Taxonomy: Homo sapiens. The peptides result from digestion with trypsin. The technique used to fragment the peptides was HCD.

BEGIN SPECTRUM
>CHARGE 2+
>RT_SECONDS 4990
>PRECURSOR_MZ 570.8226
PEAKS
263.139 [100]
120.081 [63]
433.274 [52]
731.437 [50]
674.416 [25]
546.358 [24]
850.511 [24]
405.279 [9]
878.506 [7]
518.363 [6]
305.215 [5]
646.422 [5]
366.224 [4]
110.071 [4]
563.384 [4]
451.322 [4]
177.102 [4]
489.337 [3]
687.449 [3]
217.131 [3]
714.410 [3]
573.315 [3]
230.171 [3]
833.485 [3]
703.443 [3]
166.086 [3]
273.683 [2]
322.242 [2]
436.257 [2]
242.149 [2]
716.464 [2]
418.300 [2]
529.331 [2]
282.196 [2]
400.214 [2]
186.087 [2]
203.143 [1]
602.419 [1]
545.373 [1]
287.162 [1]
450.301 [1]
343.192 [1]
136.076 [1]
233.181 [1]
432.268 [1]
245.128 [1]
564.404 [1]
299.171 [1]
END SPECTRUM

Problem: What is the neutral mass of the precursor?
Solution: Multiplying (m/z − 1.00728) by 2 gives a neutral mass of 1139.631 Da.

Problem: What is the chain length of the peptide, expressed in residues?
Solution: 7 residues long.

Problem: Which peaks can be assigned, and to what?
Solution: y1 (166.086); y2 (263.139); b1 (433.274); b2 (546.358); b3 (674.416); b4 (731.437); b5 (878.506); y2-H2O (245.128); b2-NH3 (529.331); b4-NH3 (714.410); a1 (405.279); a2 (518.363); a3 (646.422); a4 (703.443); a5 (850.511); int(QG) (186.087); int(LQ) (242.149); int(LQG) (299.171); F immonium (120.081); cleaved tag (305.215)

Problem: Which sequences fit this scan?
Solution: [TMTpro]-QLQGFPF 99%

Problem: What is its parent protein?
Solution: U2 small nuclear ribonucleoprotein B'' (SNRPB2, P08579), residues 68 to 74.

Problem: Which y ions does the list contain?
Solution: y1 and y2.

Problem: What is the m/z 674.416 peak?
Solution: Identity of m/z 674.416: b3 - the first 3 residues (QLQ), charge 1+.